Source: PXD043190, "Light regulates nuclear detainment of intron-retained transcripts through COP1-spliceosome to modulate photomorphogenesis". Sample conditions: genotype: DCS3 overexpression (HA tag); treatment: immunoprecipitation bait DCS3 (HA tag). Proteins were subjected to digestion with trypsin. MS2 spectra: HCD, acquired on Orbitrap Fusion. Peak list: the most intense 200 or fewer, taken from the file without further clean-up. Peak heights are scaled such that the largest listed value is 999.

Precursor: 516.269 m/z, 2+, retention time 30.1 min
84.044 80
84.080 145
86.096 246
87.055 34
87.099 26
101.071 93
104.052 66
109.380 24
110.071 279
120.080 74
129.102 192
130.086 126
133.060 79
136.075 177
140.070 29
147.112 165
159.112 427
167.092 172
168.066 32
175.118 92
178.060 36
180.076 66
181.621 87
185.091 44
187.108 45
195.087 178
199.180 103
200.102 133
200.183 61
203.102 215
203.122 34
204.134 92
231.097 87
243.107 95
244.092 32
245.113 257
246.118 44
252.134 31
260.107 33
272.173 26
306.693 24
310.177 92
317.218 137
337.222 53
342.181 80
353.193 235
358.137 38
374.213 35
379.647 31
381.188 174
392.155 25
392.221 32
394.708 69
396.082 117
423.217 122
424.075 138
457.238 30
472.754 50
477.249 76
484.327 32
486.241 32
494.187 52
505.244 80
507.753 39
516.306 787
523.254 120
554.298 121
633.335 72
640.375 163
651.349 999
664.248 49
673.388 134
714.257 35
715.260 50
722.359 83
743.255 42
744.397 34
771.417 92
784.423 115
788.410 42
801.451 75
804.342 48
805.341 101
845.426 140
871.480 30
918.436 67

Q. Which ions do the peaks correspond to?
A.
147.112 → y1
310.177 → y2
457.238 → y3
554.298 → y4
651.349 → y5
788.410 → y6
394.708 → y6++
845.426 → y7
423.217 → y7++
472.754 → y8++
187.108 → b2
381.188 → b4
722.359 → b7
129.102 → y1-H2O
130.086 → y1-NH3
159.112 → a2
353.193 → a4
507.753 → parent-NH3++
342.181 → internal PPF
505.244 → internal PPFY
84.080 → Imm-K-NH3
110.071 → Imm-H
120.080 → Imm-F
136.075 → Imm-Y

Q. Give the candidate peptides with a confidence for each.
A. SVGHPPFYK, 0.99

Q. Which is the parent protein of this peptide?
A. NAD(P)H-quinone oxidoreductase subunit O, chloroplastic (ndhO, Q9S829), residues 96 to 104; number of other genes with the same peptide: 2.

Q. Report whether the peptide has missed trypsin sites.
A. Missed sites: 0.

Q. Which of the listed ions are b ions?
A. b2, b4 and b7.

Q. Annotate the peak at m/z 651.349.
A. m/z 651.349: y5, the last 5 residues (PPFYK), charge 1+.